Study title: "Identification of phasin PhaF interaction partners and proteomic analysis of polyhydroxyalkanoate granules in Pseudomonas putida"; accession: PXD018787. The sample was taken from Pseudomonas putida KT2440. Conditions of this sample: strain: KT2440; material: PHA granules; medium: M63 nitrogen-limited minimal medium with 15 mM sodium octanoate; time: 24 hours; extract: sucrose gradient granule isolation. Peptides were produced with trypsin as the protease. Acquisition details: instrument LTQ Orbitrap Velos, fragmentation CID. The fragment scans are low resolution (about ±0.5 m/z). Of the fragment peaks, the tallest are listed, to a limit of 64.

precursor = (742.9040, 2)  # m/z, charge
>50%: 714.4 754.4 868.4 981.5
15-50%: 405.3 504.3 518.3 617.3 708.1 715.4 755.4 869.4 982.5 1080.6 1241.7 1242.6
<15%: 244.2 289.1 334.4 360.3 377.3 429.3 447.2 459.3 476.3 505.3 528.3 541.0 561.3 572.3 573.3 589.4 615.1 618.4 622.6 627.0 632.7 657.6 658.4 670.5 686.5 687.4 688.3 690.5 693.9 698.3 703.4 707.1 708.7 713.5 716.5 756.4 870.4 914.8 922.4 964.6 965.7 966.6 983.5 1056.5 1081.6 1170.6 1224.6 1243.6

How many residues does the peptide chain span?
A total of 15 residues.

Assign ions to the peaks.
m/z 244.2: y2+
m/z 429.3: y5+
m/z 528.3: y6+
m/z 754.4: y8+
m/z 868.4: y9+
m/z 981.5: y10+
m/z 1080.6: y11+
m/z 541.0: y11++
m/z 622.6: y12++
m/z 405.3: b4+
m/z 504.3: b5+
m/z 617.3: b6+
m/z 1056.5: b10+
m/z 1170.6: b12+
m/z 1241.7: b13+
m/z 713.5: b7-H2O+
m/z 714.4: b7-NH3+
m/z 1224.6: b13-NH3+
m/z 377.3: a4+
m/z 476.3: a5+
m/z 589.4: a6+
m/z 703.4: a7+
m/z 505.3: b5+ M+1
m/z 618.4: b6+ M+1
m/z 715.4: b7-NH3+ M+1
m/z 755.4: y8+ M+1
m/z 869.4: y9+ M+1
m/z 982.5: y10+ M+1
m/z 1081.6: y11+ M+1
m/z 1242.6: b13+ M+1

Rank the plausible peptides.
AVAYVLNPEVGGAPK, 99%

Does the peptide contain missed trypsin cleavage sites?
None present.

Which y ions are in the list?
y2, y5, y6, y8, y9, y10, y11 and y12.

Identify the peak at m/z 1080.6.
m/z: 1080.6 | Ion: y11+ | Description: the last 11 residues (VLNPEVGGAPK), charge 1+

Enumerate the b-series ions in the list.
b4, b5, b6, b10, b12 and b13.